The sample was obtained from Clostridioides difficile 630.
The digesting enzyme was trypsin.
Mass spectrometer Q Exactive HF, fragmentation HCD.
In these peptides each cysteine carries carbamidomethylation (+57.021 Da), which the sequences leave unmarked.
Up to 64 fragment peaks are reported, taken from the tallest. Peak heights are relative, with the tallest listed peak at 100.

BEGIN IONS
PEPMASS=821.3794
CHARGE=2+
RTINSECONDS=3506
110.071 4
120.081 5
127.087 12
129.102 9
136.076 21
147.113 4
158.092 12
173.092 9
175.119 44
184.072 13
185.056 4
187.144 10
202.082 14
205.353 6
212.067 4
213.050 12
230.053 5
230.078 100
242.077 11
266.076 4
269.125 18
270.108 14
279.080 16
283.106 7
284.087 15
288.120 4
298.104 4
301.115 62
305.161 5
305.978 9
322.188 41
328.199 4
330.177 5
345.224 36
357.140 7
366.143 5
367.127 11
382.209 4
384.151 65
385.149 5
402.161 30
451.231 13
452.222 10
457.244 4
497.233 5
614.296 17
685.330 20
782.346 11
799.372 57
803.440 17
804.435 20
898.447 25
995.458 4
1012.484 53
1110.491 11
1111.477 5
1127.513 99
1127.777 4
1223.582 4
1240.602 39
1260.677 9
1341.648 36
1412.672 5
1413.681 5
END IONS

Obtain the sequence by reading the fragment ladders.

Precursor m/z = 821.3794, charge = 2+, neutral mass = 1640.744 Da.

y series, read from the C-terminus, starting from water plus a proton (19.018):
y1 175.119: +156.101 = R
y2 322.188: +147.069 = F
y3 451.231: +129.043 = E
y4 614.296: +163.065 = Y
y5 685.330: +71.034 = A
y6 799.372: +114.042 = N
y7 898.447: +99.075 = V
y8 1012.484: +114.037 = N
y9 1127.513: +115.029 = D
y10 1240.602: +113.089 = L/I
y11 1341.648: +101.046 = T
y12 1412.672: +71.024 = A
Last y ion to MH+: 229.08 = possibly D + N (order not shown)

b ions: N-terminus first, starting mass one proton (1.007):
b2 230.078: +229.071 = possibly D + N (order not shown)
b3 301.115: +71.037 = A
b4 402.161: +101.046 = T

Together the steps give <229.071>ATLDNVNAYEFR, with each open stretch written as its mass. L stands for leucine or isoleucine, which have the same mass.

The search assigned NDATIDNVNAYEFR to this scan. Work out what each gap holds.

ND weighs 229.070, for the gap of 229.071.
The peptide's calculated mass is 1640.743 Da.

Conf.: very high
Annotation: b2 (230.078); y9 (1127.513); b4-18 (384.151); b3 (301.115); y6 (799.372); y8 (1012.484); y1 (175.119); y2 (322.188); y10 (1240.602); y11 (1341.648); b4 (402.161); y7 (898.447); Y immonium (136.076); y5 (685.330); y4 (614.296); b3-17 (284.087); int. DAT-18 (270.108); a2 (202.082); y3 (451.231); y1-17 (158.092); b2-17 (213.050); y6-17 (782.346); y9-17 (1110.491); int. AT (173.092); b3-18 (283.106); y12+i (1413.681); y12 (1412.672); F immonium (120.081); y2-17 (305.161); b5-18 (497.233); b2-18 (212.067); int. DAT (288.120); y8-17 (995.458); y10-17 (1223.582)